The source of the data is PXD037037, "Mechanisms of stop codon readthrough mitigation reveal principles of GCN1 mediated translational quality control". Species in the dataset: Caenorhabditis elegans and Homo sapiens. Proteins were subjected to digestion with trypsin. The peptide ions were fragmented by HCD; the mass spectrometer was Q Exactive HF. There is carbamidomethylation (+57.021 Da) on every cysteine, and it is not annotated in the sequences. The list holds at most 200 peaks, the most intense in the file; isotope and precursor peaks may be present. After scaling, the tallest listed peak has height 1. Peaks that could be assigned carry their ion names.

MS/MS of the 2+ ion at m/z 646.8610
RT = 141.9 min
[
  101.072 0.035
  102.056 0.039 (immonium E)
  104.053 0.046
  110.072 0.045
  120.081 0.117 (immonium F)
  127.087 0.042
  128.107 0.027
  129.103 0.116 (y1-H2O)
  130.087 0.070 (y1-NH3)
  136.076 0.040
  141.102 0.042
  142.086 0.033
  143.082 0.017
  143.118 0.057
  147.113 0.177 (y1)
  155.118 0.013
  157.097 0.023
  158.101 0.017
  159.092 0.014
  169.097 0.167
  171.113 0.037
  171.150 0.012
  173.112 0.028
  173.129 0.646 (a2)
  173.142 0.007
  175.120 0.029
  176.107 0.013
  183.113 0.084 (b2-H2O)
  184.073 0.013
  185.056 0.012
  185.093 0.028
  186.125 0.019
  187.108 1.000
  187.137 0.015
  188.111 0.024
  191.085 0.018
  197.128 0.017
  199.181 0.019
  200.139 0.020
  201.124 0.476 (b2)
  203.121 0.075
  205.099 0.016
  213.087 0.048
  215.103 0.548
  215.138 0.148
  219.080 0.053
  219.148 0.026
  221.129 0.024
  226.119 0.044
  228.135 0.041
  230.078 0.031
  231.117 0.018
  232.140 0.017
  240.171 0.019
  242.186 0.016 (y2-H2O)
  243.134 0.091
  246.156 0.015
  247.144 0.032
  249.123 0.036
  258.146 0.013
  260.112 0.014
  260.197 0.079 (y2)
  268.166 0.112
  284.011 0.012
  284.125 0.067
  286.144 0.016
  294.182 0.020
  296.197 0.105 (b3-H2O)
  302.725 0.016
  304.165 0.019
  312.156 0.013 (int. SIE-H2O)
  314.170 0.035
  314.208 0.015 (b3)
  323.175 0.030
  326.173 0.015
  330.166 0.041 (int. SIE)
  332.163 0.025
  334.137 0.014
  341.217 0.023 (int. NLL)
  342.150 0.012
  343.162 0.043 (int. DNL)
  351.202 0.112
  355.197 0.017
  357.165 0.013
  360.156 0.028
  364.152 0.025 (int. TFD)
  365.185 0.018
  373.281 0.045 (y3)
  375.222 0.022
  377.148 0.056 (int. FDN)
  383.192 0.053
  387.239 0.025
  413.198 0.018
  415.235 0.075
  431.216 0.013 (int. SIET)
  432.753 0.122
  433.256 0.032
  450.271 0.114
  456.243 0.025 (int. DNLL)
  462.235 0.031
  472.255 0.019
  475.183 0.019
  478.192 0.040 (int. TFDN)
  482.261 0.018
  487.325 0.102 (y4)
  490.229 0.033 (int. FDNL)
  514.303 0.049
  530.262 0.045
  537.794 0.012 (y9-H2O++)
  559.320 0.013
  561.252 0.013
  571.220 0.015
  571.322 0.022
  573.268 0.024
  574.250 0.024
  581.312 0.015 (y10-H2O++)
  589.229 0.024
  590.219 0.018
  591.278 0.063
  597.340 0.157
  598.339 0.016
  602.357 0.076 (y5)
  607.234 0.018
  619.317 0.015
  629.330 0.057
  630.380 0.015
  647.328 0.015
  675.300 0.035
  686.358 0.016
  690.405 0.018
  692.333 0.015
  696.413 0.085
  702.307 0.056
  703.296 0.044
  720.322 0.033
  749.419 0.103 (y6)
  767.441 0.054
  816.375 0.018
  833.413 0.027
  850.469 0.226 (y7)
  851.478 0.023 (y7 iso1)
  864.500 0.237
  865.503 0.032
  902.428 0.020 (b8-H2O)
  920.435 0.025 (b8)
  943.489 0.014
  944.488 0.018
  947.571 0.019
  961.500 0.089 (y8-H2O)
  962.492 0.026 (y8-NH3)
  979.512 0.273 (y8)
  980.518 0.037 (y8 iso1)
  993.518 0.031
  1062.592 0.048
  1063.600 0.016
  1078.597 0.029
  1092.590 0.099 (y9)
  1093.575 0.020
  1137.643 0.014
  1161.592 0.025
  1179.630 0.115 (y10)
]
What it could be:
1) ISIETFDNLLK, firm, 99%
Modifications: none
Formula: C59H97N13O19
Theoretical neutral mass: 1291.7024 Da
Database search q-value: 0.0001
From protein: J domain-containing protein (dnj-29, Q9U1V9)
Residues: 358-368
Taxon: Caenorhabditis elegans
Observed mass: 1291.707 Da
Stretches of unproven order: none